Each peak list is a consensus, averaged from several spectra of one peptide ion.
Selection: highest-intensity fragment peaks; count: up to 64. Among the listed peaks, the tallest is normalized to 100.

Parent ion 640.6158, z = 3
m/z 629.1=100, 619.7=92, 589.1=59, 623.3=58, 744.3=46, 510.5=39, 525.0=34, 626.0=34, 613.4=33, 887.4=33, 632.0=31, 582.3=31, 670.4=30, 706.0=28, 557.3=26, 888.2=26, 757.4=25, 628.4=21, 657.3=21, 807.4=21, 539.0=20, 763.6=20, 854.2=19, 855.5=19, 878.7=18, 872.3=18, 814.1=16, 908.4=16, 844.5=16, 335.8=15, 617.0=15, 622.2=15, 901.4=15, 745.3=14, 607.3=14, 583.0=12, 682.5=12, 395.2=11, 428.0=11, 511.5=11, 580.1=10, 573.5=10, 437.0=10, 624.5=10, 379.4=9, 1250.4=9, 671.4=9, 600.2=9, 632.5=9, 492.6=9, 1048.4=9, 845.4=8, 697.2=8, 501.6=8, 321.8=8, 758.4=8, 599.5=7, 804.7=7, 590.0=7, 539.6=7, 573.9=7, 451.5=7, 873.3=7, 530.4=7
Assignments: 335.8 = b(6)^2, 379.4 = b(7)^2, 395.2 = y(3), 451.5 = b(9)^2, 510.5 = y(8)^2, 525.0 = b(10)^2, 539.0 = y(9)^2, 557.3 = b(5), 582.3 = y(10)^2, 589.1 = b(11)^2, 623.3 = b(12)-H2O^2, 626.0 = y(11)^2, 632.5 = b(12)^2, 657.3 = y(5), 670.4 = b(6), 671.4 = b(6) isotope, 682.5 = y(12)^2, 706.0 = b(13)^2, 744.3 = y(6), 745.3 = y(6) isotope, 757.4 = b(7), 758.4 = b(7) isotope, 763.6 = b(14)^2, 814.1 = b(15)^2, 844.5 = b(8), 845.4 = b(8) isotope, 854.2 = y(15)^2, 872.3 = y(7), 873.3 = y(7) isotope, 887.4 = b(16)^2, 901.4 = b(9), 1048.4 = b(10), 1250.4 = y(11)
Top hit: GRPM[+15.9949]VISSGM[+15.9949]QSM[+15.9949]DTM[+15.9949]K - 0.99
Molecular formula: C74H130N22O29S4
Order not fixed by the main ion series: G1-R2, P3-V5

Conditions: The sample under study is from Rattus norvegicus. The data were collected using CID fragmentation. Fragment tolerance: 0.5 m/z.